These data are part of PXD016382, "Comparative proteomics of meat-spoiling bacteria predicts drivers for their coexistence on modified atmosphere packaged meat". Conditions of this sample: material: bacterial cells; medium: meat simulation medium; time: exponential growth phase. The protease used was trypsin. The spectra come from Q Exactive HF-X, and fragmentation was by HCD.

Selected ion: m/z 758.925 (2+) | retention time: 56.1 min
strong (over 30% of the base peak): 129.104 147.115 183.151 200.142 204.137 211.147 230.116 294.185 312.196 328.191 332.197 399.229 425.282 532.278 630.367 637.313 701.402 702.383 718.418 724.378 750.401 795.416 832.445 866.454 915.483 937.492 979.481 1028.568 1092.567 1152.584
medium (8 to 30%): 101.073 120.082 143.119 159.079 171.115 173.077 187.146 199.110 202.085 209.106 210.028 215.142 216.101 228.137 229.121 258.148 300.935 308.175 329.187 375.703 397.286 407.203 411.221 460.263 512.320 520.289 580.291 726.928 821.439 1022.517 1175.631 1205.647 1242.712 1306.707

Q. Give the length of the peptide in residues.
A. Peptide length = 15 residues.

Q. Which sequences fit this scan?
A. IPTIIM[Oxidation]MAGLQGAGK - very strong, 98%

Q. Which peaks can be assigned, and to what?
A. 101.073 immonium Q; 129.104 y(1)-H2O; 147.115 y(1); 183.151 a(2); 204.137 y(2); 211.147 b(2); 258.148 y(3)-NH3; 294.185 b(3)-H2O; 312.196 b(3); 332.197 y(4); 397.286 a(4); 425.282 b(4); 630.367 y(7); 701.402 y(8); 702.383 y(14)++; 726.928 precursor-CH4SO++; 832.445 y(9); 915.483 y(10)-CH4SO; 979.481 y(10); 1028.568 y(11)-CH4SO; 1092.567 y(11); 1205.647 y(12); 1306.707 y(13)
Further peaks fit a co-eluting peptide: AHASNVGIASNVSQAAAGFLMEK (3+, m/z 758.40): 209.106 b(2); 407.203 y(3); 520.289 y(4); 580.291 b(6); 637.313 b(7); 724.378 y(6); 750.401 b(8); 795.416 y(7); 821.439 b(9); 866.454 y(8); 937.492 y(9); 1022.517 b(11); 1152.584 y(11)